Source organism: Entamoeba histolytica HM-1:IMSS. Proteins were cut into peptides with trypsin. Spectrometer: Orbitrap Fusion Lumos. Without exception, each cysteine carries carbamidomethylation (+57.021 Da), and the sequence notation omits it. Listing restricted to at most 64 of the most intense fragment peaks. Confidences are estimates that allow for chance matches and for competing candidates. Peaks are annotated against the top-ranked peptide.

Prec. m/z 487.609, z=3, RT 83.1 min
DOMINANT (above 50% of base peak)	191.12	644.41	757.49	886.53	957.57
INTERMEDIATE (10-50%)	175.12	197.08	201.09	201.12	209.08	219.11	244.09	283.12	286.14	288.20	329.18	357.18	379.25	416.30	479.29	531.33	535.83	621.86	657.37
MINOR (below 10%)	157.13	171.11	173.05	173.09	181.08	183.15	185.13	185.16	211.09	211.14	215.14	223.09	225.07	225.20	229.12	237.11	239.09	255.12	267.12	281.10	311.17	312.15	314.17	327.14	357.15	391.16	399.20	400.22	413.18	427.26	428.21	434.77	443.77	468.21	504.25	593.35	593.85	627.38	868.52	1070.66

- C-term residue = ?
  That is arginine (R).

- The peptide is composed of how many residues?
  A total of 13 residues.

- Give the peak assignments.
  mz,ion
175.12,y(1) +R
288.20,y(2) +L
416.30,y(3) +K
531.33,y(4) +D
644.41,y(5) +L
757.49,y(6) +L
379.25,y(6)++
886.53,y(7) +E
443.77,y(7)++
957.57,y(8) +A
479.29,y(8)++
1070.66,y(9) +L
535.83,y(9)++
593.35,y(10)++ +D
621.86,y(11)++ +G
657.37,y(12)++ +A
219.11,b(2) +FA
391.16,b(4) +GD
504.25,b(5) +L
627.38,y(5)-NH3
868.52,y(7)-H2O
434.77,y(7)-H2O++
191.12,a(2)
157.13,internal LA-CO
173.05,internal GD
173.09,internal AE-CO
185.13,internal LA
201.09,internal AE
201.12,internal DL-CO
229.12,internal DL
244.09,internal AGD
286.14,internal GDL
314.17,internal LAE
357.18,internal AGDL
427.26,internal LAEL
593.85,y(10)++ M+1

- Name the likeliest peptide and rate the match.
  FAGDLAELLDKLR
Match probability: 0.99
Next best: none found

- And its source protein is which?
  Variant sh3 domain containing protein (EHI_110690, C4LUB6), residues 24 to 36.